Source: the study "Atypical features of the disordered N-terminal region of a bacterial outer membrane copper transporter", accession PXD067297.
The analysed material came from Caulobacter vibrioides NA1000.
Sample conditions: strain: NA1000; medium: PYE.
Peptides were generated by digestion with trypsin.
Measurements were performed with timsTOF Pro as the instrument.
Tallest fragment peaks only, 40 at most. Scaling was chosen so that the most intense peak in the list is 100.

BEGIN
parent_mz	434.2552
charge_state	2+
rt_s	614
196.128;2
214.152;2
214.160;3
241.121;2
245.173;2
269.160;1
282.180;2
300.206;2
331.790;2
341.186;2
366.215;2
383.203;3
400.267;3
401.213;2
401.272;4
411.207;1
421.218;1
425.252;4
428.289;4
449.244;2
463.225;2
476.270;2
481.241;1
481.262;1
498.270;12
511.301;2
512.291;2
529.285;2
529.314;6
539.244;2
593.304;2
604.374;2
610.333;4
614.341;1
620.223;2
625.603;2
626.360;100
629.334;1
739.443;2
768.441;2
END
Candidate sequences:
1) QIPERPK (90%)
Modified residues: none; Formula: C38H66N12O11; Precursor mass error: -1.8 ppm; Cleavages seen: 4 of 6; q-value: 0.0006; Taxon: Caulobacter vibrioides; Stretches of unproven order: R5-K7
Fragment ions:
626.360,y5
529.314,y4
425.252,prec-H2O++
400.267,y3
383.203,int PER
512.291,y4-NH3
214.152,a2
511.301,y4-H2O
739.443,y6